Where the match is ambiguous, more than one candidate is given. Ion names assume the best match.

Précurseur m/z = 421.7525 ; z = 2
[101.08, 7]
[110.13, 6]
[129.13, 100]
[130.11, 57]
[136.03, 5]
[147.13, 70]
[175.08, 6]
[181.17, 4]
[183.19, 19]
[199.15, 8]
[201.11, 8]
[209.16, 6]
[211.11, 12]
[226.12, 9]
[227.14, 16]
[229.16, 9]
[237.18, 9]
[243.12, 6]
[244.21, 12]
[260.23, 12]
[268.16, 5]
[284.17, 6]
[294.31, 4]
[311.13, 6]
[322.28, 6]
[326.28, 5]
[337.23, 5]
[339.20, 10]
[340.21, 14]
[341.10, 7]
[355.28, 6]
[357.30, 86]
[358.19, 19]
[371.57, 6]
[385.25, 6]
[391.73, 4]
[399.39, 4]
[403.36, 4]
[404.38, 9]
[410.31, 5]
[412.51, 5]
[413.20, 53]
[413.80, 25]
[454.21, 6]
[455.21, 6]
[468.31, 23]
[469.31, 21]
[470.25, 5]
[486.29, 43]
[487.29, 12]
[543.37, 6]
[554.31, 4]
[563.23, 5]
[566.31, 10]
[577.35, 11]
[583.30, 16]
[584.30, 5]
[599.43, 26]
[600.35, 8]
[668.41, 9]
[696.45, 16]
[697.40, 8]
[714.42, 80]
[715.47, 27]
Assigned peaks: 147.13 [y1] | 260.23 [y2] | 357.30 [y3] | 486.29 [y4] | 599.43 [y5] | 714.42 [y6] | 244.21 [b2] | 583.30 [b5] | 696.45 [b6] | 129.13 [y1-H2O] | 226.12 [b2-H2O] | 227.14 [b2-NH3] | 339.20 [b3-H2O] | 566.31 [b5-NH3] | 101.08 [a1] | 668.41 [a6] | 340.21 [b3-NH3 or y3-NH3] | 468.31 [b4-H2O or y4-H2O] | 413.20 [p-H2O²⁺] | 358.19 [y3 M+1] | 487.29 [y4 M+1] | 584.30 [b5 M+1] | 600.35 [y5 M+1] | 715.47 [y6 M+1]
Sequences that fit: {"KDIEPIK": "99%"}
Modified residues: none
Error: -0.6 ppm
Intensity explained: 67%
Cleavages seen: 6 of 6
Species: Ruminiclostridium cellulolyticum

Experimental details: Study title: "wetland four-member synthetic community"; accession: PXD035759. Experimental condition: organism: Ruminiclostridium cellulolyticum + Desulfovibrio vulgaris + Methanospirillum hungatei + Methanosaeta concilii; strain: H10 + Hildenborough + JF-1 + GP6; material: cells (quad-culture cell pellet); medium: modified VM medium with 10 g/L cellulose. The digest was prepared with trypsin. Which instrument and fragmentation? LTQ Orbitrap Elite and HCD. Fragment m/z values are accurate only to about 0.5.